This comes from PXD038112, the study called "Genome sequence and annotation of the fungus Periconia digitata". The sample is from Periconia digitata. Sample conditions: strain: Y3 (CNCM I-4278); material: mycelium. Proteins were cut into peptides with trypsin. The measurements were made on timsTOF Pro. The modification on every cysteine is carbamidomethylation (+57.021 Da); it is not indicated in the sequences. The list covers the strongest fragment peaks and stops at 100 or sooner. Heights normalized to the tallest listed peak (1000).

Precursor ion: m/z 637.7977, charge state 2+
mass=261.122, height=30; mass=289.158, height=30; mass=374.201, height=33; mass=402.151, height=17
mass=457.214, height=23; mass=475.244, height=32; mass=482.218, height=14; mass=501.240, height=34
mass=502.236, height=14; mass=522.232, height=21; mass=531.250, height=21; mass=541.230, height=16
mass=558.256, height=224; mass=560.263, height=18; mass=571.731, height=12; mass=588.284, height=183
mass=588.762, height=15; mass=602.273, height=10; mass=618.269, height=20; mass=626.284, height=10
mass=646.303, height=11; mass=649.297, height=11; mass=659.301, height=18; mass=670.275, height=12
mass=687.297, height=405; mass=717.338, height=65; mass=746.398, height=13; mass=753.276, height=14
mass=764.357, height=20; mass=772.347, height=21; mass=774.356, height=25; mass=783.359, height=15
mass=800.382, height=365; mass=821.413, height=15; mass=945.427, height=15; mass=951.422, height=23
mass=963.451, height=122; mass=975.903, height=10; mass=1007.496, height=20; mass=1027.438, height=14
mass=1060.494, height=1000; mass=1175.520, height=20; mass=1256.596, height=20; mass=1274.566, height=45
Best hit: VDPYLEGPDNR
Conf.: high, 99%
Other possibilities: none found
Monoisotopic mass: 1273.5939 Da
Explained intensity: 80%
Organism: Periconia digitata
Measured neutral mass: 1273.581 Da
Order taken from the database: P8-D9, N10-R11
Ions assigned:
- PY internal, 261.12
- y2, 289.16
- PYL internal, 374.20
- y4, 501.24
- y9-NH3++, 522.23
- y5-NH3, 541.23
- y5, 558.26
- PYLEG internal, 560.26
- y6-NH3, 670.28
- y6, 687.30
- b6, 717.34
- b7, 774.36
- y7-NH3, 783.36
- y7, 800.38
- y8-H2O, 945.43
- y8, 963.45
- y9, 1060.49
- y10, 1175.52